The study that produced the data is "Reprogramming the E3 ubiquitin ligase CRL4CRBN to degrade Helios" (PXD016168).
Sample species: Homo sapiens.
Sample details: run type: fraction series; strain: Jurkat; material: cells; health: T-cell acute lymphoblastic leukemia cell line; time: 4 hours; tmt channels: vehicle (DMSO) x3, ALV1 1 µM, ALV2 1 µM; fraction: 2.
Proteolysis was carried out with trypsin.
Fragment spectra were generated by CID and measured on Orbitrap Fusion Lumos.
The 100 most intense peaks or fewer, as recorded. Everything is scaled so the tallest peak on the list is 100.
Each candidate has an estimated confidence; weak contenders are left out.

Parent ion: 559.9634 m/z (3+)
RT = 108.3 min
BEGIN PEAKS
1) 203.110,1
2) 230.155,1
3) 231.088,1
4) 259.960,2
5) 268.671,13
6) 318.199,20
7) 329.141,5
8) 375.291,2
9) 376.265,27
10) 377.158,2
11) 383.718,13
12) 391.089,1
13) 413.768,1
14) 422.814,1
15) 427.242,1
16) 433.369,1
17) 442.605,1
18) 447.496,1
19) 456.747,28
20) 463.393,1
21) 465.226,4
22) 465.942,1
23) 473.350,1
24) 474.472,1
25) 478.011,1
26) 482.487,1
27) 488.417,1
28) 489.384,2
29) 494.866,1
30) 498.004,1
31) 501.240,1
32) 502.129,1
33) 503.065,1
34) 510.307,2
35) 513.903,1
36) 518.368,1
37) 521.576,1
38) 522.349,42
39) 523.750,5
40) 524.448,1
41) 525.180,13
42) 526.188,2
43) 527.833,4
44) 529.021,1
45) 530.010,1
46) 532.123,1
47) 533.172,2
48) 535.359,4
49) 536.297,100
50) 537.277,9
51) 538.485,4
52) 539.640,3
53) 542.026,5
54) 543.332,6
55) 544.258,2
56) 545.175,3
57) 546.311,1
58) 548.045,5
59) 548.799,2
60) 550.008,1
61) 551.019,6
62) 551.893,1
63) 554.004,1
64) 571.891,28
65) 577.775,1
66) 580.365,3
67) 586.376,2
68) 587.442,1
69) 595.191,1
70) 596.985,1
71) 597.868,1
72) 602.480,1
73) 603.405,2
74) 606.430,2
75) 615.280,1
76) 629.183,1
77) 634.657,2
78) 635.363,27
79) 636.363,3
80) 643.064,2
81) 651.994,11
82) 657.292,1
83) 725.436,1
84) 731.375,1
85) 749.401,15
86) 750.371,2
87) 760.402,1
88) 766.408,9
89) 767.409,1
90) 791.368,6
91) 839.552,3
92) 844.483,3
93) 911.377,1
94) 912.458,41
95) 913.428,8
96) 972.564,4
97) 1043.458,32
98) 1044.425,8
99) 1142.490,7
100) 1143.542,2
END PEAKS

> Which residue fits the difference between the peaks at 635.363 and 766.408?
A gap of 131.045 fits methionine (M), residue mass 131.040.

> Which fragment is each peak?
376.265 y1, 536.297 y2, 635.363 y3, 318.199 y3++, 766.408 y4, 383.718 y4++, 465.226 y5++, 749.401 b4, 912.458 b5, 1043.458 b6, 456.747 y5-NH3++, 731.375 b4-H2O, 636.363 y3 isotope, 767.409 y4 isotope

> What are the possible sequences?
(+229.16)-LENYYMVC(+57.02)K(+229.16) (near certain, 99%)

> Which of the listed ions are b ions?
b4, b5 and b6.

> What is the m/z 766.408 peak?
The identity of the m/z 766.408 peak is y4: the last 4 residues (MVCK), charge 1+.

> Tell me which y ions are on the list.
y1, y2, y3, y4 and y5.